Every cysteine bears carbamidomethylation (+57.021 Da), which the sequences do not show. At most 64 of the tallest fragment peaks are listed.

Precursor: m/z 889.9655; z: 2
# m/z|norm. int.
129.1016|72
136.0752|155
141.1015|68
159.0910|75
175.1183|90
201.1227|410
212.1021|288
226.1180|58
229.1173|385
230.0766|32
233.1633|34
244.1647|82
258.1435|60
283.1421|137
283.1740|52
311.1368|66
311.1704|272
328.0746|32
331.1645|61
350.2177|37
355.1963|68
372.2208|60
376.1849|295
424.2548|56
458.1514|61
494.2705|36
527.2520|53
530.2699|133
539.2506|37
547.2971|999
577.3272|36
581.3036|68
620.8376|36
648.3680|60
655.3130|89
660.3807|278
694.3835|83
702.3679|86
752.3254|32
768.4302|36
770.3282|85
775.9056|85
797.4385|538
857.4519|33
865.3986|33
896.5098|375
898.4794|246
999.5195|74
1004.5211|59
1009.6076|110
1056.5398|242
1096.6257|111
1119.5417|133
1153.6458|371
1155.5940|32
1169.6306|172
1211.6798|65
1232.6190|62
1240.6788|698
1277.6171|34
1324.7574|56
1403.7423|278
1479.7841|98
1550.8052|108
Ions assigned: 175.1183 y(1) +R, 547.2971 y(4) +PQF, 660.3807 y(5) +I, 797.4385 y(6) +H, 896.5098 y(7) +V, 1009.6076 y(8) +I, 1096.6257 y(9) +S, 1153.6458 y(10) +G, 577.3272 y(10)(2+), 1240.6788 y(11) +S, 620.8376 y(11)(2+), 1403.7423 y(12) +Y, 702.3679 y(12)(2+), 1550.8052 y(13) +F, 775.9056 y(13)(2+), 229.1173 b(2) +DI, 376.1849 b(3) +F, 539.2506 b(4) +Y, 770.3282 b(7) +SGS, 1119.5417 b(10) +IVH, 1232.6190 b(11) +I, 530.2699 y(4)-NH3, 752.3254 b(7)-H2O, 865.3986 b(8)-H2O, 201.1227 a(2), 226.1180 int. PQ, 258.1435 int. GSI, 283.1421 int. FY-CO, 311.1368 int. FY, 350.2177 int. IVH, 136.0752 Y immonium
Top hit: DIFYSGSIVHIPQFR
Probability correct: 99%
PTMs: none
Calculated monoisotopic mass: 1777.9152 Da
Precursor error: +0.7 ppm
Share of listed intensity explained: 69%
Bonds covered: 11 of 14
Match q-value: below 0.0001
Protein: Major facilitator superfamily (MFS) profile domain-containing protein (MEDL_10382, A0A8S3QGH7)
Neutral mass: 1777.916 Da

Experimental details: Sample source (organism): Mytilus edulis. Recorded for this sample: material: digestive gland mitochondria; extract: phosphoprotein enrichment; treatment: hypoxia-reoxygenation (10 min anoxia, 15 min reoxygenation). Enzymatic digestion was performed using trypsin. The experiment used Q Exactive as its mass spectrometer.